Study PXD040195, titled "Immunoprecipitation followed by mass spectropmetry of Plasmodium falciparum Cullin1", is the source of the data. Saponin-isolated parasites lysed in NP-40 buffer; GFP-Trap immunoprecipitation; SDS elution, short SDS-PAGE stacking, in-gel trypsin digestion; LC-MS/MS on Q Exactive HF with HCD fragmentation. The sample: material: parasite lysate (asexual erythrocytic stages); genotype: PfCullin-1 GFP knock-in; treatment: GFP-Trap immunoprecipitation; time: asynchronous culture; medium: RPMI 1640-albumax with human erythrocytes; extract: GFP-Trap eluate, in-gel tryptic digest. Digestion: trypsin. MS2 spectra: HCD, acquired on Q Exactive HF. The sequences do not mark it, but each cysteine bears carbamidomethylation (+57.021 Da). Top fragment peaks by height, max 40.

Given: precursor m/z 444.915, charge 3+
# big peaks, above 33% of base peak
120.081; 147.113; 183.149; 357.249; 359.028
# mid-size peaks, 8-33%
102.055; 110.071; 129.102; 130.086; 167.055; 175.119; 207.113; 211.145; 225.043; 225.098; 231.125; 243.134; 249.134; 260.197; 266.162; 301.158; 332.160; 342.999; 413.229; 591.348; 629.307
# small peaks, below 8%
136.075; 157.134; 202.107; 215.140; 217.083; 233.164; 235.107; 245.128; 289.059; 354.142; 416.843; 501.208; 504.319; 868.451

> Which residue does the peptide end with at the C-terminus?
That is lysine (K).

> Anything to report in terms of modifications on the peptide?
No reportable modification.

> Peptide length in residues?
Residues: 11.

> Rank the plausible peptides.
KHSEFISFPIK (prob. 0.99)

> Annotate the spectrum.
imm E: 102.055
imm H: 110.071
imm F: 120.081
y1-H2O: 129.102
y1-NH3: 130.086
y1: 147.113
internal PI-CO: 183.149
internal SF-CO: 207.113
internal PI: 211.145
internal SE: 217.083
internal HS: 225.098
internal SF: 235.107
internal FP: 245.128
b2-NH3: 249.134
y2: 260.197
b2: 266.162
internal SFP: 332.160
internal HSE: 354.142
y3: 357.249
internal HSEF: 501.208
y4: 504.319
y5: 591.348
b5: 629.307

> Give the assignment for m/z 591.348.
The ion y5 gives the peak at m/z 591.348; it corresponds to the last 5 residues (SFPIK), charge 1+.

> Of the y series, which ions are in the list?
y1, y2, y3, y4 and y5.

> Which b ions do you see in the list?
b2 and b5.